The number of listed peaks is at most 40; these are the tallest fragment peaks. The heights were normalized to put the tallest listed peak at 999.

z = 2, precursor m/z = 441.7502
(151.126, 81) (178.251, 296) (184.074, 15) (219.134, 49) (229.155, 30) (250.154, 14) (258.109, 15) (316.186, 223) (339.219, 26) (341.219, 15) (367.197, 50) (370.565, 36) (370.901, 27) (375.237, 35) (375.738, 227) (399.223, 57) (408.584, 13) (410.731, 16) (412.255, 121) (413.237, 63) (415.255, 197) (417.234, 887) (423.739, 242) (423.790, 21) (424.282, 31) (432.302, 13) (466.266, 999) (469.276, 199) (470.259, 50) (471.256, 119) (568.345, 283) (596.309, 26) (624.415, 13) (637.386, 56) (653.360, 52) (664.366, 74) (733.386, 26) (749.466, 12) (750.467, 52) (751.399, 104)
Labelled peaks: 219.134 [y2 +SL], 417.234 [y4 +PT], 367.197 [b4], 466.266 [b5 +V], 664.366 [b7 +PT], 751.399 [b8 +S], 399.223 [y4-H2O], 733.386 [b8-H2O]
First choice: TPAPVPTSL (confident)
Mods: none
Theoretical neutral mass: 881.4858 Da
Error: +0.0 ppm
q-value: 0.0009
Measured neutral mass: 881.486 Da
Residues the ladder does not order: T1-P4, P6-T7

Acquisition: Derived from Homo sapiens. Conditions of this sample: strain: JY cell line. Digestion: none; peptides measured without protease treatment. MS2 fragmentation method: CID.